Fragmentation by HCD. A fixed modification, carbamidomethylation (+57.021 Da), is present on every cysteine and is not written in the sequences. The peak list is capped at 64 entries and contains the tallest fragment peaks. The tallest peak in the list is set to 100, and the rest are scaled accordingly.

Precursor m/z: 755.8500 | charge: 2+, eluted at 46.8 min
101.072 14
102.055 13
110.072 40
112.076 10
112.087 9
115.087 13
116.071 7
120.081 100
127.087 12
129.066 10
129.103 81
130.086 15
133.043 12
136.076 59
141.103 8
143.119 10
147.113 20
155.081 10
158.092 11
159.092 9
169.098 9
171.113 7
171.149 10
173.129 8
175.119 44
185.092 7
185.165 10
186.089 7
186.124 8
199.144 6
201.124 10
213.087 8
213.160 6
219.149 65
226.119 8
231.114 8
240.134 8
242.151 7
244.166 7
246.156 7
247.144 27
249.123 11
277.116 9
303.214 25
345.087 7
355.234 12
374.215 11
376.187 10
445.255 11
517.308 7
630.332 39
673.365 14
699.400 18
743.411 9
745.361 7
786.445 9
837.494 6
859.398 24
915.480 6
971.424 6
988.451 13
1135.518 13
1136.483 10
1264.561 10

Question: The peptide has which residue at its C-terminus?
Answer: R, arginine.

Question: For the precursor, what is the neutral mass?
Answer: The calculation (m/z − 1.00728) × 2 returns 1509.685 Da.

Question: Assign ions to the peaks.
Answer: 175.12 -> y1 +R, 246.16 -> y2 +A, 374.22 -> y4 +GA, 445.26 -> y5 +A, 630.33 -> y7 +GQ, 745.36 -> y8 +D, 859.40 -> y9 +N, 988.45 -> y10 +E, 1135.52 -> y11 +F, 1264.56 -> y12 +E, 247.14 -> b2 +FV, 376.19 -> b3 +E, 158.09 -> y1-NH3, 971.42 -> y10-NH3, 219.15 -> a2, 101.07 -> Imm-Q, 102.06 -> Imm-E, 112.09 -> Imm-R-NH3, 120.08 -> Imm-F

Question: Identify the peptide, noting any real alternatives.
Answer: FVEFENDGQAGAAR
Match confidence: secure
Could also be: none

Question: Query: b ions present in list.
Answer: b2 and b3.

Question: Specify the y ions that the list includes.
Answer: y1, y2, y4, y5, y7, y8, y9, y10, y11 and y12.